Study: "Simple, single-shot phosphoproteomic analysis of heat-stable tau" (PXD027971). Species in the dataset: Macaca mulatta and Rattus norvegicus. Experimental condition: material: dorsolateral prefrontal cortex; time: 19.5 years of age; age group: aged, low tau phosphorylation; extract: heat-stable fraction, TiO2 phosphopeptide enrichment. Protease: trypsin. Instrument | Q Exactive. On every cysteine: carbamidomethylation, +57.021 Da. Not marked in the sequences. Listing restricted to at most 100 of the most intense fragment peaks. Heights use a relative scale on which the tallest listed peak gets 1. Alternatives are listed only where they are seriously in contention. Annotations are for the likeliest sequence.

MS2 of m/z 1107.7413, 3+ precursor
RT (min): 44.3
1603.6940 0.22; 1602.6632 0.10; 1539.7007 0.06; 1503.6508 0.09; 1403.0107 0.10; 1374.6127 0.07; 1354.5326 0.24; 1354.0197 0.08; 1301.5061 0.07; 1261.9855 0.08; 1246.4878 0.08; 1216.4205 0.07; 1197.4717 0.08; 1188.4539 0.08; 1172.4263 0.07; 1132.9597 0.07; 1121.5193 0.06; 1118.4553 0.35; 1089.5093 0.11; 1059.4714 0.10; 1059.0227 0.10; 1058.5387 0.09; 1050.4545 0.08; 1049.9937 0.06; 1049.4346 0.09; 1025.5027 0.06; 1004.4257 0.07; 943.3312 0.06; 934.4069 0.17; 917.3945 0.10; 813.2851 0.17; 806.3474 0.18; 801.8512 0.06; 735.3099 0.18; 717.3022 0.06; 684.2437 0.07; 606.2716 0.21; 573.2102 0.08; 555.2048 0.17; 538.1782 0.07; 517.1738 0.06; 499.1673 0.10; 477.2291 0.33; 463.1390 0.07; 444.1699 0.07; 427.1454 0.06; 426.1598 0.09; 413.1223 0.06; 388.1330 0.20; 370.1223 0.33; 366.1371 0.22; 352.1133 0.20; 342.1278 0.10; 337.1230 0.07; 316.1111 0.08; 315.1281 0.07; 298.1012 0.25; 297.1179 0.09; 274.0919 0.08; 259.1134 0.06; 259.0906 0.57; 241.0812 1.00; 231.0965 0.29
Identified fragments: y5+ 477.23, y6+ +E 606.27, y7+ +E 735.31, y8+ +A 806.35, y9+ +Q 934.41, y10+ +D 1049.43, y11+ +S[Phospho] 1216.42, y25++ 1403.01, b2+ +EE 259.09, b3+ +E 388.13, b4+ +E 517.17, y7-H2O+ 717.30, y11-H3PO4+ 1118.46, y14-H3PO4+ 1374.61, y15-H3PO4+ 1503.65, y21-H2O++ 1172.43, y25-H3PO4++ 1354.02, b2-H2O+ 241.08, b3-H2O+ 370.12, b4-H2O+ 499.17, b6-H2O+ 684.24, b7-H2O+ 813.29, a2+ 231.10, int EGQ-H2O 297.12, int EEG-H2O 298.10, int EGQ 315.13, int EEG 316.11, int EEGQ 444.17, y25-H3PO4++ 13C 1354.53
Best candidate: EEEEGQEEEEEEEDEGAKS[Phospho]DQAEEGGSEK - 90%
Modifications: phosphorylation on S19
Chemical formula: C125H190N33O71P
Error: +0.4 ppm
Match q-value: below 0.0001